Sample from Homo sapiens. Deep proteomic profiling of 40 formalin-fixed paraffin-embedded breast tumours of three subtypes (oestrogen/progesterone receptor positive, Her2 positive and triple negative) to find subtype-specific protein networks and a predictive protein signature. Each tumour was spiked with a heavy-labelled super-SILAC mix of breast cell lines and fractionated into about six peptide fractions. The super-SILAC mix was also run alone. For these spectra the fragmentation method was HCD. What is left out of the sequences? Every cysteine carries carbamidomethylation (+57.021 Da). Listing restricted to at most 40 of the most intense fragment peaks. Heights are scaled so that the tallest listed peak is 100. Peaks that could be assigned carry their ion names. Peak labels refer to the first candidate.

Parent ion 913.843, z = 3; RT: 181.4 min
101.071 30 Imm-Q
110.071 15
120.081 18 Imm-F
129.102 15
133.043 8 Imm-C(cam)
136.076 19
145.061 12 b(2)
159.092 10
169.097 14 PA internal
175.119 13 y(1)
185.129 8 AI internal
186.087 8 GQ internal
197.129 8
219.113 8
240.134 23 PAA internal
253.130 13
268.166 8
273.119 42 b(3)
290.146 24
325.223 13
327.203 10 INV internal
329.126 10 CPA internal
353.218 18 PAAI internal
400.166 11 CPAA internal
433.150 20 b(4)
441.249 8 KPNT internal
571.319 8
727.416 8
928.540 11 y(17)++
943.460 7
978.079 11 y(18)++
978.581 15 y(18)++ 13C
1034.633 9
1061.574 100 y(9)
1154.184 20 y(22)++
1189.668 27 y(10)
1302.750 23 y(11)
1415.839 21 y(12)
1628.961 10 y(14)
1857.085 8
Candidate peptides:
1. SGQCPAAIVGGINVLLKPNTSVQFLR	probable
PTMs: only the fixed ones; Explained intensity: 74%; Cleavages seen: 11 of 25; Species: Homo sapiens; Observed mass: 2738.507 Da